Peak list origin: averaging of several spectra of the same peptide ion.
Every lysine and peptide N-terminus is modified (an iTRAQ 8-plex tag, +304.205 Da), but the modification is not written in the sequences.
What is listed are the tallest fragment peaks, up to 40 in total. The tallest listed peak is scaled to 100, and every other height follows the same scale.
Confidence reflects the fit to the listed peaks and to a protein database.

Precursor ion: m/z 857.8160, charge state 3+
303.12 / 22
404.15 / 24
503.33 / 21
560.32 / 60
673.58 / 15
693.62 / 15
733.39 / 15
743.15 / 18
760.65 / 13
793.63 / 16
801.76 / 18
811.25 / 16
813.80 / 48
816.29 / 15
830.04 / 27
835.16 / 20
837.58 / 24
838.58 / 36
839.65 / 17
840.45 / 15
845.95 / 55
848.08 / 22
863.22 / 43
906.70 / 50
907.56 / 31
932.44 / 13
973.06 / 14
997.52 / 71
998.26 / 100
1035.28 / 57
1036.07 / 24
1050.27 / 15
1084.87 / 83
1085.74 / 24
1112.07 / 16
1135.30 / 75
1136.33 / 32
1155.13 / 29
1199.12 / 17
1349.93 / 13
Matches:
1. LIVDASEGFIYLVSSIGVTGAR | very likely
Protein: Tryptophan synthase alpha chain, chloroplastic (TSA1, Q42529); Position in protein: 211-232; Organism: Arabidopsis thaliana; Order not fixed by the main ion series: L1-A5, E7-I10, Y11-L12, G20-A21
Peak identities: 303.12 (y3), 404.15 (y4), 560.32 (y6), 673.58 (y7), 760.65 (y8), 835.16 (y16^2), 816.29 (b5), 1349.93 (b10), 813.80 (b12^2), 863.22 (b13^2), 906.70 (b14^2), 1035.28 (b17^2), 1084.87 (b18^2), 1135.30 (b19^2), 1199.12 (b21^2), 997.52 (b16-H2O^2), 503.33 (y5 or a2), 733.39 (y14-NH3^2 or y14-H2O^2)

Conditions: Sample source (organism): Arabidopsis thaliana. Acquired with CID fragmentation. Fragment masses are of low resolution, good to about 0.5 m/z.